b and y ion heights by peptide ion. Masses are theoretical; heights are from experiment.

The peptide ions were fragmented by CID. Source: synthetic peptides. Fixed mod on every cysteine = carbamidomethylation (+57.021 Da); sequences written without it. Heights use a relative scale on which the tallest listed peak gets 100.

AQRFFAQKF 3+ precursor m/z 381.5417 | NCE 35
147.594 ... 0.1 y_2(2+)
166.086 ... 11.8 y_1
178.606 ... 1.8 b_3(2+)
200.103 ... 10.6 b_2
211.624 ... 1.0 y_3(2+)
247.142 ... 10.3 y_4(2+)
252.140 ... 7.6 b_4(2+)
294.181 ... 6.9 y_2
320.676 ... 9.6 y_5(2+)
325.674 ... 32.6 b_5(2+)
356.204 ... 9.5 b_3
361.193 ... 17.2 b_6(2+)
394.211 ... 1.2 y_6(2+)
422.240 ... 22.2 y_3
425.222 ... 1.7 b_7(2+)
472.261 ... 100.0 y_7(2+)
489.269 ... 5.8 b_8(2+)
493.277 ... 83.3 y_4
503.272 ... 10.2 b_4
536.290 ... 40.3 y_8(2+)
640.345 ... 13.1 y_5
650.341 ... 9.0 b_5
721.378 ... 2.2 b_6
787.414 ... 0.8 y_6
849.437 ... 3.8 b_7

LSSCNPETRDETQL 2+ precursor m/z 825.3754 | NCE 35
260.160 ... 3.1 y_2
288.155 ... 0.3 b_3
361.208 ... 7.6 y_3
448.186 ... 1.4 b_4
490.251 ... 1.0 y_4
496.238 ... 0.4 y_8(2+)
523.240 ... 0.5 b_9(2+)
562.229 ... 10.3 b_5
601.786 ... 1.5 y_10(2+)
605.278 ... 3.1 y_5
645.275 ... 11.9 b_11(2+)
681.801 ... 8.1 y_11(2+)
695.799 ... 14.9 b_12(2+)
725.317 ... 26.9 y_12(2+)
759.828 ... 100.0 b_13(2+)
761.379 ... 25.6 y_6
768.833 ... 7.8 y_13(2+)
788.324 ... 6.0 b_7
862.427 ... 11.6 y_7
889.372 ... 2.7 b_8
991.469 ... 3.9 y_8
1045.473 ... 9.8 b_9
1088.522 ... 51.1 y_9
1160.500 ... 8.4 b_10
1202.565 ... 10.7 y_10
1289.543 ... 27.2 b_11
1362.595 ... 1.5 y_11
1390.590 ... 28.3 b_12
1449.627 ... 1.8 y_12
1518.649 ... 0.2 b_13
1536.659 ... 0.2 y_13

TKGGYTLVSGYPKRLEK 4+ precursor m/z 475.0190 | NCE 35
147.113 ... 0.4 y_1
195.123 ... 0.3 y_3(2+)
225.150 ... 0.3 y_5(3+)
230.150 ... 4.6 b_2
254.132 ... 0.3 b_5(2+)
276.155 ... 0.3 y_2
287.171 ... 0.7 b_3
304.656 ... 5.6 b_6(2+)
330.863 ... 1.2 y_8(3+)
337.221 ... 1.6 y_5(2+)
344.193 ... 0.6 b_4
359.873 ... 11.6 y_9(3+)
361.198 ... 11.7 b_7(2+)
385.748 ... 2.1 y_6(2+)
392.896 ... 47.4 y_10(3+)
410.732 ... 14.5 b_8(2+)
430.591 ... 16.4 y_11(3+)
451.578 ... 0.6 b_13(3+)
454.248 ... 5.2 b_9(2+)
464.273 ... 9.4 y_12(3+)
467.279 ... 3.5 y_7(2+)
495.790 ... 22.0 y_8(2+)
507.256 ... 3.8 b_5
518.628 ... 1.0 y_13(3+)
537.635 ... 1.2 y_14(3+)
539.306 ... 100.0 y_9(2+)
545.341 ... 1.3 y_4
556.642 ... 11.7 y_15(3+)
564.290 ... 0.9 b_11(2+)
584.321 ... 3.6 b_16(3+)
588.840 ... 91.2 y_10(2+)
599.340 ... 1.0 y_16(3+)
608.304 ... 20.9 b_6
612.817 ... 0.5 b_12(2+)
645.382 ... 26.0 y_11(2+)
673.436 ... 0.8 y_5
695.906 ... 3.5 y_12(2+)
721.388 ... 29.2 b_7
754.915 ... 0.1 b_14(2+)
770.488 ... 1.0 y_6
777.438 ... 0.6 y_13(2+)
811.457 ... 0.2 b_15(2+)
820.456 ... 1.8 b_8
907.488 ... 0.1 b_9
933.552 ... 0.1 y_7

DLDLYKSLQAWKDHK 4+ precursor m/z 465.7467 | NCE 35
147.113 ... 1.0 y_1
176.436 ... 0.1 y_4(3+)
200.103 ... 0.3 y_3(2+)
229.118 ... 10.2 b_2
262.142 ... 0.5 y_6(3+)
264.150 ... 0.1 y_4(2+)
284.172 ... 6.1 y_2
304.828 ... 0.1 y_7(3+)
342.522 ... 0.4 y_8(3+)
344.145 ... 2.5 b_3
357.190 ... 1.4 y_5(2+)
371.533 ... 1.3 y_9(3+)
374.697 ... 0.9 b_6(2+)
392.709 ... 1.3 y_6(2+)
399.199 ... 1.8 y_3
414.231 ... 3.0 y_10(3+)
418.213 ... 6.3 b_7(2+)
457.229 ... 35.7 b_4
468.586 ... 0.1 y_11(3+)
487.929 ... 0.7 b_12(3+)
506.281 ... 15.5 y_12(3+)
513.280 ... 1.8 y_8(2+)
526.272 ... 7.2 b_13(3+)
527.294 ... 2.5 y_4
538.785 ... 100.0 b_9(2+)
544.623 ... 52.4 y_13(3+)
556.796 ... 6.3 y_9(2+)
571.958 ... 5.2 b_14(3+)
574.303 ... 1.7 b_10(2+)
582.318 ... 8.0 y_14(3+)
620.293 ... 2.4 b_5
667.343 ... 0.5 b_11(2+)
702.375 ... 2.4 y_11(2+)
713.373 ... 0.7 y_5
731.390 ... 4.9 b_12(2+)
748.388 ... 0.7 b_6
784.410 ... 0.6 y_6
788.904 ... 0.2 b_13(2+)
816.431 ... 0.1 y_13(2+)
835.420 ... 0.3 b_7
948.504 ... 0.1 b_8
1076.562 ... 0.1 b_9
1112.585 ... 0.1 y_9

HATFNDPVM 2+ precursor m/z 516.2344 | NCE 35
150.058 ... 12.4 y_1
209.103 ... 0.5 b_2
229.113 ... 1.4 b_4(2+)
249.127 ... 4.6 y_2
286.135 ... 0.8 b_5(2+)
310.151 ... 1.2 b_3
343.648 ... 1.2 b_6(2+)
346.180 ... 14.0 y_3
392.175 ... 40.8 b_7(2+)
441.709 ... 100.0 b_8(2+)
457.219 ... 8.9 b_4
461.206 ... 7.4 y_4
571.262 ... 5.0 b_5
575.249 ... 1.3 y_5
686.289 ... 21.5 b_6
722.318 ... 1.7 y_6
783.342 ... 6.7 b_7
823.365 ... 0.7 y_7
882.410 ... 75.9 b_8
894.403 ... 0.3 y_8

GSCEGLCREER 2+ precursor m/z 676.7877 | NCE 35
304.162 ... 72.1 y_2
305.091 ... 7.9 b_3
375.172 ... 1.6 y_5(2+)
431.714 ... 3.0 y_6(2+)
433.204 ... 8.7 y_3
434.134 ... 3.2 b_4
460.224 ... 81.6 y_7(2+)
460.689 ... 81.6 b_8(2+)
491.155 ... 2.1 b_5
524.746 ... 5.5 y_8(2+)
525.211 ... 5.5 b_9(2+)
589.305 ... 4.2 y_4
589.732 ... 4.2 b_10(2+)
604.240 ... 1.9 b_6
604.761 ... 11.0 y_9(2+)
648.277 ... 3.3 y_10(2+)
749.336 ... 1.7 y_5
764.270 ... 1.8 b_7
862.420 ... 0.2 y_6
919.441 ... 2.7 y_7
920.371 ... 11.0 b_8
1048.484 ... 0.5 y_8
1049.414 ... 100.0 b_9
1178.457 ... 37.1 b_10
1208.515 ... 0.2 y_9

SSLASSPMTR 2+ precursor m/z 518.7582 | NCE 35
175.071 ... 5.5 b_2
175.119 ... 5.5 y_1
276.167 ... 3.8 y_2
288.155 ... 20.5 b_3
296.150 ... 3.4 y_5(2+)
359.193 ... 47.3 b_4
375.184 ... 4.1 y_7(2+)
407.207 ... 1.9 y_3
431.726 ... 39.2 y_8(2+)
446.225 ... 29.3 b_5
475.242 ... 13.8 y_9(2+)
504.260 ... 64.4 y_4
533.257 ... 9.9 b_6
591.292 ... 64.9 y_5
630.309 ... 1.5 b_7
678.324 ... 100.0 y_6
749.361 ... 45.1 y_7
761.350 ... 3.2 b_8
862.398 ... 10.2 b_9
862.445 ... 10.2 y_8
949.477 ... 0.3 y_9

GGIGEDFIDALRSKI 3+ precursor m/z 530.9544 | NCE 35
174.118 ... 0.2 y_3(2+)
228.134 ... 37.6 b_3
252.169 ... 0.4 y_4(2+)
260.197 ... 0.8 y_2
285.156 ... 14.5 b_4
308.711 ... 0.9 y_5(2+)
344.229 ... 14.3 y_6(2+)
347.229 ... 1.7 y_3
401.743 ... 9.3 y_7(2+)
414.198 ... 10.9 b_5
458.285 ... 14.2 y_8(2+)
503.330 ... 17.2 y_4
529.225 ... 0.1 b_6
531.819 ... 0.2 y_9(2+)
589.332 ... 77.1 y_10(2+)
616.414 ... 10.0 y_5
622.817 ... 0.7 b_12(2+)
653.854 ... 100.0 y_11(2+)
666.333 ... 0.6 b_13(2+)
676.294 ... 2.9 b_7
687.451 ... 7.8 y_6
730.381 ... 22.3 b_14(2+)
738.906 ... 69.7 y_13(2+)
767.417 ... 2.2 y_14(2+)
789.378 ... 2.0 b_8
802.478 ... 8.9 y_7
904.405 ... 2.0 b_9
915.562 ... 1.1 y_8
975.442 ... 0.4 b_10
1062.631 ... 0.3 y_9
1088.526 ... 0.1 b_11
1244.627 ... 0.3 b_12
1331.659 ... 0.1 b_13

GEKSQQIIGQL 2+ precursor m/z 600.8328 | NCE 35
187.071 ... 1.2 b_2
260.160 ... 6.6 y_2
315.166 ... 4.5 b_3
317.182 ... 29.1 y_3
386.203 ... 2.1 b_7(2+)
402.198 ... 2.2 b_4
430.266 ... 34.8 y_4
442.745 ... 6.1 b_8(2+)
471.256 ... 5.4 b_9(2+)
507.801 ... 5.6 y_9(2+)
530.257 ... 15.6 b_5
535.285 ... 49.3 b_10(2+)
543.350 ... 30.0 y_5
572.322 ... 11.1 y_10(2+)
658.315 ... 17.2 b_6
671.409 ... 13.6 y_6
771.400 ... 51.9 b_7
799.467 ... 3.8 y_7
884.484 ... 100.0 b_8
886.499 ... 12.6 y_8
941.505 ... 9.8 b_9
1014.594 ... 2.6 y_9
1069.564 ... 2.4 b_10

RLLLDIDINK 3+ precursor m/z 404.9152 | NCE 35
131.081 ... 0.2 y_2(2+)
147.113 ... 4.4 y_1
192.142 ... 2.2 b_3(2+)
245.137 ... 10.4 y_4(2+)
248.684 ... 12.6 b_4(2+)
261.156 ... 11.0 y_2
270.192 ... 60.9 b_2
301.679 ... 62.3 y_5(2+)
306.197 ... 15.6 b_5(2+)
359.193 ... 31.3 y_6(2+)
362.739 ... 57.5 b_6(2+)
374.240 ... 43.2 y_3
383.277 ... 56.3 b_3
415.735 ... 8.2 y_7(2+)
420.253 ... 19.1 b_7(2+)
472.277 ... 8.7 y_8(2+)
476.795 ... 7.9 b_8(2+)
489.267 ... 100.0 y_4
496.361 ... 30.2 b_4
533.816 ... 8.8 b_9(2+)
602.351 ... 22.9 y_5
611.388 ... 92.5 b_5
717.378 ... 16.0 y_6
724.472 ... 3.9 b_6
830.462 ... 0.2 y_7
839.499 ... 2.4 b_7